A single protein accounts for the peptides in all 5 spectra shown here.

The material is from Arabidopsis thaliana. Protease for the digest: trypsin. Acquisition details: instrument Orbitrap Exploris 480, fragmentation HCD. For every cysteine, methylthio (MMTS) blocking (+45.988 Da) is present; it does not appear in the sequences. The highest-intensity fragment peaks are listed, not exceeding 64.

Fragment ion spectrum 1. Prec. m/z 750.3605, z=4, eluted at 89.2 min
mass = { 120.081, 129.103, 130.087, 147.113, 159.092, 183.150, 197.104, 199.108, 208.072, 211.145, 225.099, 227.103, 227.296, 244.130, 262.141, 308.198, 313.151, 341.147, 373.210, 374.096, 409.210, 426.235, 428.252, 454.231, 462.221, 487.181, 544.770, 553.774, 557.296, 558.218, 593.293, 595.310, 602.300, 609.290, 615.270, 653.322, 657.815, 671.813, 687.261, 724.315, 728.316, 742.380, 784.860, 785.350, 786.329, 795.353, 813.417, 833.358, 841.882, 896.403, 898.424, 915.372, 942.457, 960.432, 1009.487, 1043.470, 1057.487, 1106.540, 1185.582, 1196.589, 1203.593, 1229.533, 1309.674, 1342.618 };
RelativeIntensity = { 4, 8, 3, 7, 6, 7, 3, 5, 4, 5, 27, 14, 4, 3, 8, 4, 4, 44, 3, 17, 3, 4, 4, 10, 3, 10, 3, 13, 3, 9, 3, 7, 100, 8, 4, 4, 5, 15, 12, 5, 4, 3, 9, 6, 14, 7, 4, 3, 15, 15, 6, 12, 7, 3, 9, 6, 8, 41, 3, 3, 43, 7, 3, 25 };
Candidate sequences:
* SHCIAEVEKDAIPENLPPLTADFAEDK: 99%
Interpreted peaks:
  147.113 y1
  262.141 y2
  462.221 y4
  609.290 y5
  724.315 y6
  795.353 y7
  896.403 y8
  1009.487 y9
  1106.540 y10
  553.774 y10++
  1203.593 y11
  602.300 y11++
  225.099 b2
  374.096 b3
  487.181 b4
  558.218 b5
  687.261 b6
  786.329 b7
  915.372 b8
  1043.470 b9
  1229.533 b11
  615.270 b11++
  1342.618 b12
  671.813 b12++
  784.860 b14++
  841.882 b15++
  898.424 b16++
  129.103 y1-H2O
  130.087 y1-NH3
  244.130 y2-H2O
  544.770 y10-H2O++
  1185.582 y11-H2O
  593.293 y11-H2O++
  197.104 a2
  183.150 internal IP-CO
  199.108 internal PE-CO
  211.145 internal IP
  227.103 internal PE
  308.198 internal LPP
  341.147 internal PEN
  428.252 internal KDAI
  454.231 internal IPEN
  595.310 internal PPLTAD
  120.081 imm F

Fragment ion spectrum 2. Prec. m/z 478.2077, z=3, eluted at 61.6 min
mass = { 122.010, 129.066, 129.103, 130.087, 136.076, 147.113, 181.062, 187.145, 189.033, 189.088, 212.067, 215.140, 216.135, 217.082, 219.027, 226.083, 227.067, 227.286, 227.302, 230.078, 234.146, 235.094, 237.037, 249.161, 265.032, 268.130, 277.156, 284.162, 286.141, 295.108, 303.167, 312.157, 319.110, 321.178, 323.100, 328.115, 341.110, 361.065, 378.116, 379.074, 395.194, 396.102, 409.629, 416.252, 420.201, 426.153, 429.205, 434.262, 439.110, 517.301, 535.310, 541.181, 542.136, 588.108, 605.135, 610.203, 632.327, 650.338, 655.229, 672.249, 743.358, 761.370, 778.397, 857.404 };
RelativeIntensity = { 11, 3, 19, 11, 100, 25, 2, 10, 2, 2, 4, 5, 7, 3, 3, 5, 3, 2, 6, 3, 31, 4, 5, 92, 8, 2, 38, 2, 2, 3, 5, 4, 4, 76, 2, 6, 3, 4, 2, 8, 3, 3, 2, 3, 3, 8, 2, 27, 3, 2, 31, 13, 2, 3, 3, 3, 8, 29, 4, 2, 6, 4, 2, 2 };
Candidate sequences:
* YICDNQDTISSK: 99%
Interpreted peaks:
  147.113 y1
  234.146 y2
  321.178 y3
  434.262 y4
  535.310 y5
  650.338 y6
  778.397 y7
  277.156 b2
  426.153 b3
  541.181 b4
  655.229 b5
  129.103 y1-H2O
  130.087 y1-NH3
  216.135 y2-H2O
  303.167 y3-H2O
  416.252 y4-H2O
  517.301 y5-H2O
  632.327 y6-H2O
  761.370 y7-NH3
  249.161 a2
  187.145 internal TI-CO
  189.088 internal DT-CO
  215.140 internal TI
  217.082 internal DT
  230.078 internal DN
  237.037 internal CD-CO
  265.032 internal CD
  378.116 internal ICD
  379.074 internal CDN
  136.076 imm Y

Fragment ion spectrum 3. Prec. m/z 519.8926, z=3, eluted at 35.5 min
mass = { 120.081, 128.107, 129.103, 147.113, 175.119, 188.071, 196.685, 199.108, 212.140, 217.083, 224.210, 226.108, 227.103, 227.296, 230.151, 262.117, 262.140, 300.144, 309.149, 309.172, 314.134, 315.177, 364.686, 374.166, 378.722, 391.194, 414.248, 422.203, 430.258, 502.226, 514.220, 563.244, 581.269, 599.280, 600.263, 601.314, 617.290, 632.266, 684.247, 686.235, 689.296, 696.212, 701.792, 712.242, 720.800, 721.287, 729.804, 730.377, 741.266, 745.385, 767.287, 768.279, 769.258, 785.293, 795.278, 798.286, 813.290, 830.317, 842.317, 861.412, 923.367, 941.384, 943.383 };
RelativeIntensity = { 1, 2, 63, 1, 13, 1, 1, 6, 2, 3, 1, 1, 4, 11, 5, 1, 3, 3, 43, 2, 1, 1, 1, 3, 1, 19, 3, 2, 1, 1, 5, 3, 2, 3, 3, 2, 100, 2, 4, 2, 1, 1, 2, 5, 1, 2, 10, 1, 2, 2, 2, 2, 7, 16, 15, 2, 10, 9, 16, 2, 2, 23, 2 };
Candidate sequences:
* VGTRCCTKPESER: 99%
Interpreted peaks:
  175.119 y1
  391.194 y3
  617.290 y5
  309.149 y5++
  745.385 y6
  729.804 y12++
  414.248 b4
  563.244 b5
  712.242 b6
  813.290 b7
  941.384 b8
  374.166 y3-NH3
  502.226 y4-H2O
  599.280 y5-H2O
  600.263 y5-NH3
  300.144 y5-H2O++
  364.686 y6-NH3++
  720.800 y12-H2O++
  721.287 y12-NH3++
  795.278 b7-H2O
  923.367 b8-H2O
  129.103 a2
  230.151 a3
  684.247 a6
  785.293 a7
  514.220 p-NH3+++
  199.108 internal PE-CO
  217.083 internal ES
  227.103 internal PE
  314.134 internal PES
  315.177 internal GTR

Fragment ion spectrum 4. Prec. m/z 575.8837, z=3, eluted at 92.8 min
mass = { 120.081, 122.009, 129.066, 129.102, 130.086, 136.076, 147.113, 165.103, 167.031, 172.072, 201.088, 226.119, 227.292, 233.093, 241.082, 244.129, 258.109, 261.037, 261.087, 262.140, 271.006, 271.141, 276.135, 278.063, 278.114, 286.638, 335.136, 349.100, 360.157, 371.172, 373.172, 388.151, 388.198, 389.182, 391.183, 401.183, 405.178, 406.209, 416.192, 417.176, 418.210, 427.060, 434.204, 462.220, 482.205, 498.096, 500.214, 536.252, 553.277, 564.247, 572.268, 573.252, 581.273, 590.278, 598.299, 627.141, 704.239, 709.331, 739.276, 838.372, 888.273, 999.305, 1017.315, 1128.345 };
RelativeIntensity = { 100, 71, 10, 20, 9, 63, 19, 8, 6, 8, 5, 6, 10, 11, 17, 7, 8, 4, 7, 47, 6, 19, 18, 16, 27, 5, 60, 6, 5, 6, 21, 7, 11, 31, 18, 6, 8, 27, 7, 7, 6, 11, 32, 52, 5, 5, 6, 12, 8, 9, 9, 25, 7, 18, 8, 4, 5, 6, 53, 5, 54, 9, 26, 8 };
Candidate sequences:
* YNGVFQECCQAEDK: 99%
Interpreted peaks:
  147.113 y1
  262.140 y2
  391.183 y3
  462.220 y4
  590.278 y5
  739.276 y6
  888.273 y7
  1017.315 y8
  278.114 b2
  335.136 b3
  434.204 b4
  581.273 b5
  709.331 b6
  838.372 b7
  129.102 y1-H2O
  130.086 y1-NH3
  244.129 y2-H2O
  373.172 y3-H2O
  572.268 y5-H2O
  573.252 y5-NH3
  286.638 y5-H2O++
  999.305 y8-H2O
  1128.345 y9-NH3
  261.087 b2-NH3
  416.192 b4-H2O
  417.176 b4-NH3
  564.247 b5-NH3
  406.209 a4
  553.277 a5
  172.072 internal NG
  201.088 internal AE
  258.109 internal QE
  271.141 internal NGV
  276.135 internal FQ
  278.063 internal CQ
  349.100 internal CQA
  405.178 internal FQE
  418.210 internal NGVF
  427.060 internal CCQ
  498.096 internal CCQA
  120.081 imm F
  136.076 imm Y

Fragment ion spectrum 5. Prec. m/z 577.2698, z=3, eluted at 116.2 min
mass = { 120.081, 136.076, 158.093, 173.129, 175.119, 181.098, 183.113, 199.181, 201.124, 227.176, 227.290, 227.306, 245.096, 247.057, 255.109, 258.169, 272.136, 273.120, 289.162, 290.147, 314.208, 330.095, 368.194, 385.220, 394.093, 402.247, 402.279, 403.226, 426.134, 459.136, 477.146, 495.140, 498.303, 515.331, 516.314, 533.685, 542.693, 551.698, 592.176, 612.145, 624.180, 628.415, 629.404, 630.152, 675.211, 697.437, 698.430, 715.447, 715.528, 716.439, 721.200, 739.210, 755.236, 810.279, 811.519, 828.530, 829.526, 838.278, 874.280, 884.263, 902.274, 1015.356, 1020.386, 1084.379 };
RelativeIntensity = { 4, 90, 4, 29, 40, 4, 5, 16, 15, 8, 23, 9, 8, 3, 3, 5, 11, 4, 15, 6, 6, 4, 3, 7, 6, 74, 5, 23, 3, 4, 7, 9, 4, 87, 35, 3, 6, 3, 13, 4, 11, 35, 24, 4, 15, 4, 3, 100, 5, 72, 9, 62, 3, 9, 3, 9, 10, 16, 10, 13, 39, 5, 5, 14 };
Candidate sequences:
* M[Oxidation]PCTEDYLSLILNR: 99%
Interpreted peaks:
  175.119 y1
  289.162 y2
  402.247 y3
  515.331 y4
  258.169 y4++
  628.415 y5
  715.447 y6
  828.530 y7
  245.096 b2
  394.093 b3
  495.140 b4
  624.180 b5
  739.210 b6
  902.274 b7
  1015.356 b8
  158.093 y1-NH3
  272.136 y2-NH3
  385.220 y3-NH3
  498.303 y4-NH3
  697.437 y6-H2O
  181.098 b2-CH4SO
  330.095 b3-CH4SO
  675.211 b6-CH4SO
  721.200 b6-H2O
  838.278 b7-CH4SO
  884.263 b7-H2O
  1084.379 b9-H2O
  874.280 a7
  173.129 internal LS-CO
  183.113 internal LS-H2O
  199.181 internal LI-CO
  201.124 internal LS
  227.176 internal LI
  247.057 internal PC
  314.208 internal LSL
  477.146 internal PCTE
  592.176 internal PCTED
  755.236 internal PCTEDY
  136.076 imm Y

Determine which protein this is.
Albumin (ALB, P02769, Bos taurus).

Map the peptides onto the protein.
YNGVFQECCQAEDK (184-197), YICDNQDTISSK (286-297), SHCIAEVEKDAIPENLPPLTADFAEDK (310-336), VGTRCCTKPESER (456-468), MPCTEDYLSLILNR (469-482).

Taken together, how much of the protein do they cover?
Of the 607 residues in the protein, the peptides cover 80, or 13%.